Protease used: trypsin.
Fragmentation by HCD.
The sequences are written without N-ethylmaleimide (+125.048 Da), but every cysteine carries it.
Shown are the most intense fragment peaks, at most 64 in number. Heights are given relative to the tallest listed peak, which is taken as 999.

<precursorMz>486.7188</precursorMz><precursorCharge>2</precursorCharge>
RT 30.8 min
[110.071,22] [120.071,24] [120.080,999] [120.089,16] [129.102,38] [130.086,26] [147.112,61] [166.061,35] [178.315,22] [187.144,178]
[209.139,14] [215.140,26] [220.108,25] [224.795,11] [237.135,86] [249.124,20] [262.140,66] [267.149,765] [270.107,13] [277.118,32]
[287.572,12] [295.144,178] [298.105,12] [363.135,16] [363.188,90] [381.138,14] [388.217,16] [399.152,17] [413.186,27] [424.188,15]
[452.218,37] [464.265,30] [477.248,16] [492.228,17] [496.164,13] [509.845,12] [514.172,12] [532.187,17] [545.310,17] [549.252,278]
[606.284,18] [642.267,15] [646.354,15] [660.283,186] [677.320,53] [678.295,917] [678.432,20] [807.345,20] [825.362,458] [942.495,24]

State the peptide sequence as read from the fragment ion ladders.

Precursor m/z 486.7188 at 2+ works out to 971.423 Da neutral mass.

From the C-terminus, the y series, with water plus one proton (19.018) as its origin:
y1 147.112: +128.094 = K
y2 262.140: +115.028 = D
y3 363.188: +101.048 = T
y4 492.228: +129.040 = E
y5 549.252: +57.024 = G
y6 678.295: +129.043 = E
y7 825.362: +147.067 = F
From the final y ion to the whole peptide (MH+): 147.07 = F

b fragments, read from the N-terminus, starting with one proton (1.007):
b2 295.144: +294.137 = a mass that would fit F + F
b3 424.188: +129.044 = E

We match the spectrum to FFEGETDK, calculated mass 971.424 Da.

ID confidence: 0.99
Peak annotations:
m/z 120.080: Imm-F
m/z 129.102: y1-H2O
m/z 130.086: y1-NH3
m/z 147.112: y1
m/z 249.124: int FE-CO
m/z 262.140: y2
m/z 267.149: a2
m/z 277.118: int FE
m/z 295.144: b2
m/z 363.188: y3
m/z 413.186: y7 2+
m/z 424.188: b3
m/z 492.228: y4
m/z 549.252: y5
m/z 660.283: y6-H2O
m/z 678.295: y6
m/z 807.345: y7-H2O
m/z 825.362: y7